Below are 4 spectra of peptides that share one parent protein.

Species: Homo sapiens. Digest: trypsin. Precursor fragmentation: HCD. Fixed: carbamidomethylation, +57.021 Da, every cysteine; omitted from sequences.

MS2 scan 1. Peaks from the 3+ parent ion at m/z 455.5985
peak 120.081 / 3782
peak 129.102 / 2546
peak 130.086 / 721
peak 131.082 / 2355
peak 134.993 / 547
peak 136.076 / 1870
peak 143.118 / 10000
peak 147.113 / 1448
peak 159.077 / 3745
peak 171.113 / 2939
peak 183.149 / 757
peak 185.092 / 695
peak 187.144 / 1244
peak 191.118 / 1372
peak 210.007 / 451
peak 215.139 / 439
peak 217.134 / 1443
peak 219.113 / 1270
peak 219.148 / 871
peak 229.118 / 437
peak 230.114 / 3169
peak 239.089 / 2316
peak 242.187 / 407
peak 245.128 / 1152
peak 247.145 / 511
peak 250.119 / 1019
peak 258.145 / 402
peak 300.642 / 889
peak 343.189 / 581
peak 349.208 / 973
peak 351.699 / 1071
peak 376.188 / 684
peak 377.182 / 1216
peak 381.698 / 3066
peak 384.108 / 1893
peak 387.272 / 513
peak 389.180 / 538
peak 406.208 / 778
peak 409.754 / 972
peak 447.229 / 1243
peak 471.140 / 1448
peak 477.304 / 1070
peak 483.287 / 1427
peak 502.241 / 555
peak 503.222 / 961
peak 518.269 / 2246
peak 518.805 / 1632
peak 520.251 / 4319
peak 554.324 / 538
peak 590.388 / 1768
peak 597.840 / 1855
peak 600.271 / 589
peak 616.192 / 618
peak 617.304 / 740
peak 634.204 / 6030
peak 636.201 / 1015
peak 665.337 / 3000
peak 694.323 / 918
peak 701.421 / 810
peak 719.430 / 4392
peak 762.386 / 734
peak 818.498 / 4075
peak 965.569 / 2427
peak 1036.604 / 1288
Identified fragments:
m/z 147.11: y1 +K
m/z 349.21: y3 +TT
m/z 477.30: y4 +K
m/z 590.39: y5 +I
m/z 719.43: y6 +E
m/z 818.50: y7 +V
m/z 409.75: y7^2+
m/z 965.57: y8 +F
m/z 483.29: y8^2+
m/z 1036.60: y9 +A
m/z 518.81: y9^2+
m/z 554.32: y10^2+ +A
m/z 597.84: y11^2+ +S
m/z 171.11: b2 +AV
m/z 258.15: b3 +S
m/z 129.10: y1-H2O
m/z 130.09: y1-NH3
m/z 701.42: y6-H2O
m/z 143.12: a2
m/z 131.08: int. SA-CO
m/z 159.08: int. SA
m/z 191.12: int. AF-CO
m/z 219.11: int. AF
m/z 219.15: int. FV-CO
m/z 229.12: int. VE
m/z 230.11: int. SAA
m/z 242.19: int. IK
m/z 247.15: int. FV
m/z 376.19: int. FVE
m/z 377.18: int. SAAF
m/z 120.08: F immonium
What it could be:
1. AVSAAFVEIKTTK [99%]

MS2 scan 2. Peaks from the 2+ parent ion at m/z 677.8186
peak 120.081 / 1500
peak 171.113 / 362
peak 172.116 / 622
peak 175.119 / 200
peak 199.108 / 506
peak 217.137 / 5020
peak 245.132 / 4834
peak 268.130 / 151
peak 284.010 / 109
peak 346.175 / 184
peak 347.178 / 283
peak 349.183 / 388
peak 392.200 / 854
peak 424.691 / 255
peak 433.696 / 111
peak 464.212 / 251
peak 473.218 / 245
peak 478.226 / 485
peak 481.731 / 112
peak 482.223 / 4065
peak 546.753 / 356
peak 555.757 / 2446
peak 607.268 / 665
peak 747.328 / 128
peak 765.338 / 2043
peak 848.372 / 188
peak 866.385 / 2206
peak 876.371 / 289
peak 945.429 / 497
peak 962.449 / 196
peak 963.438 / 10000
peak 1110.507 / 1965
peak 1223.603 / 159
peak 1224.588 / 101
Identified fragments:
m/z 175.12: y1 +R
m/z 349.18: y3 +SS
m/z 478.23: y4 +E
m/z 607.27: y5 +Q(+0.98)
m/z 765.34: y7 +SA
m/z 866.39: y8 +T
m/z 433.70: y8^2+
m/z 963.44: y9 +P
m/z 482.22: y9^2+
m/z 1110.51: y10 +F
m/z 555.76: y10^2+
m/z 245.13: b2 +ML
m/z 392.20: b3 +F
m/z 747.33: y7-H2O
m/z 848.37: y8-H2O
m/z 424.69: y8-H2O^2+
m/z 945.43: y9-H2O
m/z 473.22: y9-H2O^2+
m/z 546.75: y10-H2O^2+
m/z 217.14: a2
m/z 171.11: int. PT-CO
m/z 199.11: int. PT
m/z 346.18: int. FPT
m/z 120.08: F immonium
What it could be:
1. MLFPTSAQ(+0.98)ESSR [99%]

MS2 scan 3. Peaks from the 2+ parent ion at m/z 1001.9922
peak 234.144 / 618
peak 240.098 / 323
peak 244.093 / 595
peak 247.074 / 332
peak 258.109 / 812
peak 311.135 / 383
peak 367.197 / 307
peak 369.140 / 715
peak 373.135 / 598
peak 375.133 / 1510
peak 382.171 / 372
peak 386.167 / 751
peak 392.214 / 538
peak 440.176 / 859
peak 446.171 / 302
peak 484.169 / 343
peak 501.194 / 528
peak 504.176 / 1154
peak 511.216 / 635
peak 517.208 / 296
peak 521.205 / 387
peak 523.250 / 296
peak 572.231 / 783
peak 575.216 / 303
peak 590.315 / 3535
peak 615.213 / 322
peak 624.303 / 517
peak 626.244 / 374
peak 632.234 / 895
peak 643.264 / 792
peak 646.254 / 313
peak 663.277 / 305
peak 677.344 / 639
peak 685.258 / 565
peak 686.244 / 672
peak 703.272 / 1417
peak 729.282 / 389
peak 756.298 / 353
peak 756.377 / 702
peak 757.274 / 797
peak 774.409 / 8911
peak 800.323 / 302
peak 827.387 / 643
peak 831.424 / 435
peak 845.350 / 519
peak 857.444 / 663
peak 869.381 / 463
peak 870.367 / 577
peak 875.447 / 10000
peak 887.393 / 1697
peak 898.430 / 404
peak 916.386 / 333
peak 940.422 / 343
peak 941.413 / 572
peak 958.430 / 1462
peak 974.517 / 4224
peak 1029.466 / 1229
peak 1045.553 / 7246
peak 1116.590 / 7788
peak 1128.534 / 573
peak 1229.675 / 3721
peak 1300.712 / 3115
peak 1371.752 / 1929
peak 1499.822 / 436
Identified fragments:
m/z 234.14: y2 +SK
m/z 392.21: y4 +SA
m/z 590.32: y6 +PT
m/z 677.34: y7 +S
m/z 875.45: y9 +TP
m/z 974.52: y10 +V
m/z 1045.55: y11 +A
m/z 1116.59: y12 +A
m/z 1229.68: y13 +L
m/z 1300.71: y14 +A
m/z 1371.75: y15 +A
m/z 247.07: b2 +MD
m/z 375.13: b3 +Q
m/z 504.18: b4 +E
m/z 632.23: b5 +Q
m/z 703.27: b6 +A
m/z 887.39: b8 +AL
m/z 958.43: b9 +A
m/z 1029.47: b10 +A
m/z 1128.53: b11 +V
m/z 857.44: y9-H2O
m/z 615.21: b5-NH3
m/z 685.26: b6-H2O
m/z 686.24: b6-NH3
m/z 756.30: b7-H2O
m/z 869.38: b8-H2O
m/z 870.37: b8-NH3
m/z 940.42: b9-H2O
m/z 240.10: int. QE-H2O
m/z 244.09: int. DQ
m/z 258.11: int. QE
m/z 373.14: int. DQE
m/z 386.17: int. QEQ
m/z 501.19: int. DQEQ
What it could be:
1. MDQEQAALAAVTPSPTSASK [99%]

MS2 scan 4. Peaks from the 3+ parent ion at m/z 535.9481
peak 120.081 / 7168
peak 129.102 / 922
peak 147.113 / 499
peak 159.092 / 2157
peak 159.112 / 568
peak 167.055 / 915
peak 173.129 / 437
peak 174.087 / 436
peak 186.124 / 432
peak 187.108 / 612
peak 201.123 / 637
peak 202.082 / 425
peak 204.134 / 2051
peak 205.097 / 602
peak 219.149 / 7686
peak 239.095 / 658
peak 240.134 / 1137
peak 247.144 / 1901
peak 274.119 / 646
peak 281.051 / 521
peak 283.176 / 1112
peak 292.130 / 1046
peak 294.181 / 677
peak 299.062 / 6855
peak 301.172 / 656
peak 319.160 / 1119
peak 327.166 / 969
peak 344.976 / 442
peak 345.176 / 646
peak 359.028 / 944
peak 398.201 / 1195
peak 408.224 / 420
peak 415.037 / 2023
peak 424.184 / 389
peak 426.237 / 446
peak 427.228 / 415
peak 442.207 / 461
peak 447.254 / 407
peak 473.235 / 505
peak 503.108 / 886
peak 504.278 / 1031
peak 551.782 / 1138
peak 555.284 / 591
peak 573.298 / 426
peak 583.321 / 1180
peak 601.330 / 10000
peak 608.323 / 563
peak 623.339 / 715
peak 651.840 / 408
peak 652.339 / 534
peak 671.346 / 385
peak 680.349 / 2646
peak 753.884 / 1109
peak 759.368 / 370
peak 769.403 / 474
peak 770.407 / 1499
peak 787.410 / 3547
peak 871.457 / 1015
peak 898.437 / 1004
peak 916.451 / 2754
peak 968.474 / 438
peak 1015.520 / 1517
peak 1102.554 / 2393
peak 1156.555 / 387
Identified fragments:
m/z 147.11: y1 +K
m/z 204.13: y2 +G
m/z 319.16: y3 +D
m/z 447.25: y4 +K
m/z 601.33: y6 +PG
m/z 301.17: y6^2+
m/z 787.41: y7 +W
m/z 916.45: y8 +E
m/z 1015.52: y9 +V
m/z 551.78: y10^2+ +S
m/z 608.32: y11^2+ +L
m/z 651.84: y12^2+ +S
m/z 680.35: y13^2+ +G
m/z 753.88: y14^2+ +F
m/z 247.14: b2 +VF
m/z 504.28: b5 +GSL
m/z 1102.55: b10
m/z 129.10: y1-H2O
m/z 186.12: y2-H2O
m/z 187.11: y2-NH3
m/z 583.32: y6-H2O
m/z 769.40: y7-H2O
m/z 898.44: y8-H2O
m/z 671.35: y13-H2O^2+
m/z 573.30: b6-H2O
m/z 219.15: a2
m/z 173.13: int. SL-CO
m/z 201.12: int. SL
m/z 205.10: int. FG
m/z 274.12: int. FGS-H2O
m/z 283.18: int. PGK
m/z 292.13: int. FGS
m/z 345.18: int. GSLS
m/z 398.20: int. PGKD
m/z 120.08: F immonium
m/z 159.09: W immonium
m/z 652.34: y12^2+ isotope
What it could be:
1. VFGSLSVEWPGKDGK [99%]

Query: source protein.
Cytoplasmic polyadenylation element-binding protein 1 (CPEB1, Q9BZB8).

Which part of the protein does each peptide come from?
MLFPTSAQESSR (76-87), MDQEQAALAAVTPSPTSASK (233-252), VFGSLSVEWPGKDGK (333-347), AVSAAFVEIKTTK (487-499).

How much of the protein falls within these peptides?
They account for 60 of the protein's 566 residues (11%).